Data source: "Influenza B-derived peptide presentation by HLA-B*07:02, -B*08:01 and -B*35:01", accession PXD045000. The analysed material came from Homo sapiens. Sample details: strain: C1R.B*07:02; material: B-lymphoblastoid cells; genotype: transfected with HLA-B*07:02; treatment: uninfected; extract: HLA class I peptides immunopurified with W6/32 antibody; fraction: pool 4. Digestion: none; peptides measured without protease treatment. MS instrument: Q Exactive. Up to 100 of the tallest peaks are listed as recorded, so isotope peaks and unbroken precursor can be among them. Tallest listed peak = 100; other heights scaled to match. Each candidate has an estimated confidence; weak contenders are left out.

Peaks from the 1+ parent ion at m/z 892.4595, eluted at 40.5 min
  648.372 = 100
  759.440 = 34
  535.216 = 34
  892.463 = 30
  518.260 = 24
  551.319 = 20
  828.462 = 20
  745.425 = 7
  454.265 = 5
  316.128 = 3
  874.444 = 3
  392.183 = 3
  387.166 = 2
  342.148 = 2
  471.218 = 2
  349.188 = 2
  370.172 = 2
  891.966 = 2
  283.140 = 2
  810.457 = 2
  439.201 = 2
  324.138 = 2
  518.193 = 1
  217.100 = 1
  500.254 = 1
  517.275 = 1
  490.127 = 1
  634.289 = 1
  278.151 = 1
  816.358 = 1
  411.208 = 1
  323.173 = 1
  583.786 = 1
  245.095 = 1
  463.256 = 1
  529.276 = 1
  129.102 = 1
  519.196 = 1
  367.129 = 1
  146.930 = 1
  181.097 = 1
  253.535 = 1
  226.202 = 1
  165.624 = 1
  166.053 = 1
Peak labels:
y5	454.27
y6	551.32
y7	648.37
y8	745.43
b2	245.10
b3	342.15
b4	439.20
b2-CH4SO	181.10
b3-CH4SO	278.15
b6-CH4SO	529.28
a2	217.10
a4	411.21
prec-CH4SO	828.46
prec-H2O	874.44
prec	892.46
PGPA internal	323.17
PPPG internal	349.19
PPPGPA internal	517.28
Possible identities:
1) M[+15.9949]PPPPGPAL - very high, 98%
Error: -0.2 ppm
Explained intensity: 62%
Backbone bonds with an ion: 4 of 8
From protein: YLP motif-containing protein 1 (YLPM1, P49750)
Position in protein: 107-115
Measured neutral mass: 891.452 Da